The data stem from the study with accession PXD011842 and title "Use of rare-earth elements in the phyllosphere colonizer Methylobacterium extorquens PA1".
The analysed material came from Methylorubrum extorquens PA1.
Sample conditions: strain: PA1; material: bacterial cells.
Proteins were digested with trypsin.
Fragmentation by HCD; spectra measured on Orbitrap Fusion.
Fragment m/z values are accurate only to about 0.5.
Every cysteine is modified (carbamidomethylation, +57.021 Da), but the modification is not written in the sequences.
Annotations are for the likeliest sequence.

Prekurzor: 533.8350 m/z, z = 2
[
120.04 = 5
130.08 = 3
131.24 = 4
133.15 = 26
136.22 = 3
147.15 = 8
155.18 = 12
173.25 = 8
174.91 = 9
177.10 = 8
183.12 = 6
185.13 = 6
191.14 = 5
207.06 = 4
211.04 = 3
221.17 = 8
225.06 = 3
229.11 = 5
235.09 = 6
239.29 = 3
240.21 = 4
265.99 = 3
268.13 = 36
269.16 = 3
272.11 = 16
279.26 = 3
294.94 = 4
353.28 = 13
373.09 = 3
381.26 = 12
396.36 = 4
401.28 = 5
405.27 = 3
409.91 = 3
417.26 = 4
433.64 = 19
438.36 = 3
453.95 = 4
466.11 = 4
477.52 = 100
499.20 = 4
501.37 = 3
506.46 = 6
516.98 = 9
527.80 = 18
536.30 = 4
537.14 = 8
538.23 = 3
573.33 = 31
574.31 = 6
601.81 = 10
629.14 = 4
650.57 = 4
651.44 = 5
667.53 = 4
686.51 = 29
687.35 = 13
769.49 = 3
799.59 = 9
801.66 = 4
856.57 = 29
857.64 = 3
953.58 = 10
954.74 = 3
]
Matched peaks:
y9²⁺	477.52
b3	268.13
y5	573.33
y6	686.51
y8	856.57
a4	353.28
y6 13C	687.35
b4	381.26
y9	953.58
y7	799.59
a2	183.12
y5 13C	574.31
y3	417.26
b7	650.57
a3	240.21
y4-NH3	499.20
y8 13C	857.64
y9 13C	954.74
Putative peptide: IPGLLGVIER
Probability: 99%
Elemental formula: C49H87N13O13
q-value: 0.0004
Observed mass: 1065.655 Da
Residues the ladder does not order: G6-V7, I8-R10